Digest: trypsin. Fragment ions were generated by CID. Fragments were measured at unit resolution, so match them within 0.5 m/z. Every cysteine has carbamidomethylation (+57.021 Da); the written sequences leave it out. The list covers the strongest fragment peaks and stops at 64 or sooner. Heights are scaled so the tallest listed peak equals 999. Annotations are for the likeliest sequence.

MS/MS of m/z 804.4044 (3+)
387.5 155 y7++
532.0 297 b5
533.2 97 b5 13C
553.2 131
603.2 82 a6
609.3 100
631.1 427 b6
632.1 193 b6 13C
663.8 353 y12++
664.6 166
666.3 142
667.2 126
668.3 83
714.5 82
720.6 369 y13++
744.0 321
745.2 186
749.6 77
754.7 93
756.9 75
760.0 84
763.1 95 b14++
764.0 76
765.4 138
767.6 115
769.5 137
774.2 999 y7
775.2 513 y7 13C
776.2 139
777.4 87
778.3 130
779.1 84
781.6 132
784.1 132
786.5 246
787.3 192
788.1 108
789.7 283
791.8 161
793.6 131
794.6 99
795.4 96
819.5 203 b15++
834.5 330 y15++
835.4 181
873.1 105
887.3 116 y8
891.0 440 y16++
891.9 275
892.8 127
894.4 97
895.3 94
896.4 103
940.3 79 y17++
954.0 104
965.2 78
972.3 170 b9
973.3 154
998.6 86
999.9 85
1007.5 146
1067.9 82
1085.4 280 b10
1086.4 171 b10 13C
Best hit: [Gln->pyro-Glu]-QYADAVIEVLPTQLIPDDNEGK
Conf.: 90%
Other possibilities: nothing close
Elemental formula: C107H167N25O38; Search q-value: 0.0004; Neutral mass: 2410.191 Da; Residues whose order the peaks leave open: Q1-A5, E8-V9, P11-L14, P16-K22